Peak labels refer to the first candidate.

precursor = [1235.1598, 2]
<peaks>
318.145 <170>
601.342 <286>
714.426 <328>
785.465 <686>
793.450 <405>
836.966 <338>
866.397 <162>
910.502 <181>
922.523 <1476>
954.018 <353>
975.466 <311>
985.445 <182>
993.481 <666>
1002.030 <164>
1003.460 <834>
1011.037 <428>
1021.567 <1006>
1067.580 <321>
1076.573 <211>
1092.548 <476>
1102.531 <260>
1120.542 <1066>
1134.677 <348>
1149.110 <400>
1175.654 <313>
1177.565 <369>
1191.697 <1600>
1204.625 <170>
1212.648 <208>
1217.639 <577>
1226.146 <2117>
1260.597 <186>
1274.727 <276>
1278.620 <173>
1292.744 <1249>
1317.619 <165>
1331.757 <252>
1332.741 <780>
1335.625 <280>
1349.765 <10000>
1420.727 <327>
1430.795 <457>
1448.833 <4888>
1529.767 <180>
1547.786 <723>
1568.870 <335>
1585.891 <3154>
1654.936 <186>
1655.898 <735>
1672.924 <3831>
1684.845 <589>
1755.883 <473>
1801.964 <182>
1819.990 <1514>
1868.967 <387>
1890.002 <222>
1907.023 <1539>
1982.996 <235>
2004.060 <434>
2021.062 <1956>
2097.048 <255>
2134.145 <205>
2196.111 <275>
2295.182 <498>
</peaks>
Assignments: 601.342 [y5+], 714.426 [y6+], 785.465 [y7+], 922.523 [y8+], 1134.677 [y10+], 1191.697 [y11+], 1292.744 [y12+], 1349.765 [y13+], 1448.833 [y14+], 1585.891 [y15+], 793.450 [y15++], 1672.924 [y16+], 836.966 [y16++], 1819.990 [y17+], 910.502 [y17++], 1907.023 [y18+], 954.018 [y18++], 2021.062 [y19+], 1011.037 [y19++], 2134.145 [y20+], 1067.580 [y20++], 1149.110 [y21++], 1120.542 [b10+], 1177.565 [b11+], 1278.620 [b12+], 1335.625 [b13+], 1547.786 [b15+], 1684.845 [b16+], 1755.883 [b17+], 1868.967 [b18+], 1982.996 [b19+], 2097.048 [b20+], 2196.111 [b21+], 2295.182 [b22+], 1274.727 [y12-H2O+], 1331.757 [y13-H2O+], 1332.741 [y13-NH3+], 1568.870 [y15-NH3+], 1655.898 [y16-NH3+], 1890.002 [y18-NH3+], 1002.030 [y19-H2O++], 318.145 [b3-H2O+], 866.397 [b8-H2O+], 1003.460 [b9-H2O+], 1102.531 [b10-H2O+], 1260.597 [b12-H2O+], 1317.619 [b13-H2O+], 1529.767 [b15-H2O+], 1092.548 [a10+], 1226.146 [parent-H2O++]
First choice: ATYLNSFSHVGTGIVHAINNVVR - 99%
Modified residues: none; Elemental formula: C110H173N33O32; Precursor error: +5.1 ppm; Intensity explained: 90%; Bond coverage: 20 of 22; Protein match: Collagen alpha-2(VI) chain (Col6a2, Q02788); Species: Mus musculus; Residues the ladder does not order: A1-T2, I14-V15

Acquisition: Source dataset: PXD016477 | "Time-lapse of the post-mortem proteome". Sampled organism(s): Mus musculus. Recorded for this sample: strain: CBB6F1; material: mandible (dentary); genotype: wild type; treatment: post-mortem at 21 °C; time: 24 h post-mortem. The proteins had been digested by trypsin. Measurements were performed with Q Exactive as the instrument.